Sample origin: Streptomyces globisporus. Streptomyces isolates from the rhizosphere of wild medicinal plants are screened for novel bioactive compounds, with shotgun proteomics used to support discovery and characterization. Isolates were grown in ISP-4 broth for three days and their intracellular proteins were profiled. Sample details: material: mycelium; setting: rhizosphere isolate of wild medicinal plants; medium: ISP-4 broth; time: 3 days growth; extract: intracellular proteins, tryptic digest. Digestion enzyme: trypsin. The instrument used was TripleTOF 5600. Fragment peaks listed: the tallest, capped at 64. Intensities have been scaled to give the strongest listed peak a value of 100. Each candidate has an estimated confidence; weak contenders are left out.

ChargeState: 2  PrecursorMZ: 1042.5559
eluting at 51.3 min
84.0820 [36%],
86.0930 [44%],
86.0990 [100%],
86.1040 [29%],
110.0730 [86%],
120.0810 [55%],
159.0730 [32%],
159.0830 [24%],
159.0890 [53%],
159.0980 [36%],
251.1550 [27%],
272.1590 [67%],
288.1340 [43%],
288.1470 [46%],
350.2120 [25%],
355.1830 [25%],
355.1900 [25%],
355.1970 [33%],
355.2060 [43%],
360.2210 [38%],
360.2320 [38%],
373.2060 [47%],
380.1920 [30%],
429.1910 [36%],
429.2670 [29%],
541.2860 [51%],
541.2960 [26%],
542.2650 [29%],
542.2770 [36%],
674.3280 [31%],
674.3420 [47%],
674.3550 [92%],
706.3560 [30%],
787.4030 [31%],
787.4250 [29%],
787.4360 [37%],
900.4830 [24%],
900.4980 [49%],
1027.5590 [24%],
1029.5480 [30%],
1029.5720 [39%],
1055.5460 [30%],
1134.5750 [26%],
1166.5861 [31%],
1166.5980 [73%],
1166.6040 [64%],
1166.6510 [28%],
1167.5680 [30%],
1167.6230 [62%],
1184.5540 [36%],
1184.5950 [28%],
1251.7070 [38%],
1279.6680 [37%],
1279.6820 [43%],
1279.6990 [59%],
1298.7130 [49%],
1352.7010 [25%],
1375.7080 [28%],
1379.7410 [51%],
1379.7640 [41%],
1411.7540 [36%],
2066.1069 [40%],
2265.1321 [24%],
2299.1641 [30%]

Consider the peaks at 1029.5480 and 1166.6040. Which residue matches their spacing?
A residue mass of 137.0589, that of histidine (H), matches the observed gap of 137.0560.

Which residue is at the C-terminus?
K = lysine.

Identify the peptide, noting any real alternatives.
  SALTWFVLHELLGQENVK	0.99

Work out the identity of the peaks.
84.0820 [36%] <unassigned>,
86.0930 [44%] <unassigned>,
86.0990 [100%] <L/I immonium>,
86.1040 [29%] <unassigned>,
110.0730 [86%] <H immonium>,
120.0810 [55%] <F immonium>,
159.0730 [32%] <b(2)+>,
159.0830 [24%] <unassigned>,
159.0890 [53%] <W immonium>,
159.0980 [36%] <unassigned>,
251.1550 [27%] <unassigned>,
272.1590 [67%] <b(3)+>,
288.1340 [43%] <unassigned>,
288.1470 [46%] <unassigned>,
350.2120 [25%] <unassigned>,
355.1830 [25%] <unassigned>,
355.1900 [25%] <unassigned>,
355.1970 [33%] <b(4)-H2O+>,
355.2060 [43%] <unassigned>,
360.2210 [38%] <y(3)+>,
360.2320 [38%] <unassigned>,
373.2060 [47%] <b(4)+>,
380.1920 [30%] <internal LHE>,
429.1910 [36%] <unassigned>,
429.2670 [29%] <unassigned>,
541.2860 [51%] <unassigned>,
541.2960 [26%] <unassigned>,
542.2650 [29%] <unassigned>,
542.2770 [36%] <unassigned>,
674.3280 [31%] <unassigned>,
674.3420 [47%] <y(6)+>,
674.3550 [92%] <unassigned>,
706.3560 [30%] <b(6)+>,
787.4030 [31%] <b(7)-H2O+>,
787.4250 [29%] <unassigned>,
787.4360 [37%] <y(7)+>,
900.4830 [24%] <unassigned>,
900.4980 [49%] <y(8)+>,
1027.5590 [24%] <a(9)+>,
1029.5480 [30%] <y(9)+>,
1029.5720 [39%] <unassigned>,
1055.5460 [30%] <b(9)+>,
1134.5750 [26%] <unassigned>,
1166.5861 [31%] <unassigned>,
1166.5980 [73%] <b(10)-H2O+>,
1166.6040 [64%] <y(10)+>,
1166.6510 [28%] <unassigned>,
1167.5680 [30%] <unassigned>,
1167.6230 [62%] <unassigned>,
1184.5540 [36%] <unassigned>,
1184.5950 [28%] <b(10)+>,
1251.7070 [38%] <unassigned>,
1279.6680 [37%] <unassigned>,
1279.6820 [43%] <b(11)-H2O+>,
1279.6990 [59%] <y(11)+>,
1298.7130 [49%] <unassigned>,
1352.7010 [25%] <unassigned>,
1375.7080 [28%] <unassigned>,
1379.7410 [51%] <unassigned>,
1379.7640 [41%] <unassigned>,
1411.7540 [36%] <unassigned>,
2066.1069 [40%] <unassigned>,
2265.1321 [24%] <unassigned>,
2299.1641 [30%] <unassigned>

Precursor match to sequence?
Calculated m/z 1042.5624 implies an error of -6.2 ppm.

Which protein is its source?
Sulfurtransferase (ID875_10320, A0A927GMM3), residues 239 to 256; it is shared, with other genes numbering 2.

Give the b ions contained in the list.
b2, b3, b4, b6, b9 and b10.

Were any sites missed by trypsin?
None were missed.